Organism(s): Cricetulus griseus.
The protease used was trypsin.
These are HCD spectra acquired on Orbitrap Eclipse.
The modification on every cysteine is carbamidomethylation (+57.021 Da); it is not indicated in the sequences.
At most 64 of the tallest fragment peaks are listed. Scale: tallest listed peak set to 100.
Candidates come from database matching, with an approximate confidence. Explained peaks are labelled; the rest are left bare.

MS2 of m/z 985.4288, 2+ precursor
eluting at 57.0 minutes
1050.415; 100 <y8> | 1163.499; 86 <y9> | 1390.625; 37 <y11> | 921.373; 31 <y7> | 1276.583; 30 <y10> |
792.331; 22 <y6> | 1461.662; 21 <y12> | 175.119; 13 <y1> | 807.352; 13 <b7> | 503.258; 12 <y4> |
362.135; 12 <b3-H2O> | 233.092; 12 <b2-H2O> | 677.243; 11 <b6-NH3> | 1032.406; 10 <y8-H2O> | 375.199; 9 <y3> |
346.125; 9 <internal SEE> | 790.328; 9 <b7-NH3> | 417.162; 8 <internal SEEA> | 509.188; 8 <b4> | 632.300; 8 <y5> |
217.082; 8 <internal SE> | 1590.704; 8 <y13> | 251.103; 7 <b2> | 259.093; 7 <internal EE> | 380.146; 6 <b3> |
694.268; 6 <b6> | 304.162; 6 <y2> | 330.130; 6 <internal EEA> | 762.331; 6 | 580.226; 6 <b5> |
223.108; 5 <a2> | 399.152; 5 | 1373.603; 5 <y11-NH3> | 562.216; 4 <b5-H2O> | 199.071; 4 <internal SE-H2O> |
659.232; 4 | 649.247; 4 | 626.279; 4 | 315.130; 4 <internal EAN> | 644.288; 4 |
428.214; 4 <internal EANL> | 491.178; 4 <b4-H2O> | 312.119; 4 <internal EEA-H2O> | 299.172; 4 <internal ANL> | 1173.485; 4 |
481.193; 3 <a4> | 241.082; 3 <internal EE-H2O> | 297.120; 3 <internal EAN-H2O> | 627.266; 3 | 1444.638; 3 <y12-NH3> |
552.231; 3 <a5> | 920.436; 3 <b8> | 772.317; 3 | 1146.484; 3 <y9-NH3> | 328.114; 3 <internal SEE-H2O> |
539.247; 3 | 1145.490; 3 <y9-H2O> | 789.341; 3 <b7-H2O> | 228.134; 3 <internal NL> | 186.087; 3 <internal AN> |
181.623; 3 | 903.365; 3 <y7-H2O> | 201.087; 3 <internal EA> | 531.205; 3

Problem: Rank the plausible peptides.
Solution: YSEEANLIEECEQAER (prob. 0.99)

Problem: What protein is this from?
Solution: ERO1-like protein alpha (Ero1a, A0A8C2LW91), residues 120 to 135.

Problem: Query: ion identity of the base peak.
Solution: For m/z 1050.415, the assignment is y8: the last 8 residues (EECEQAER), charge 1+.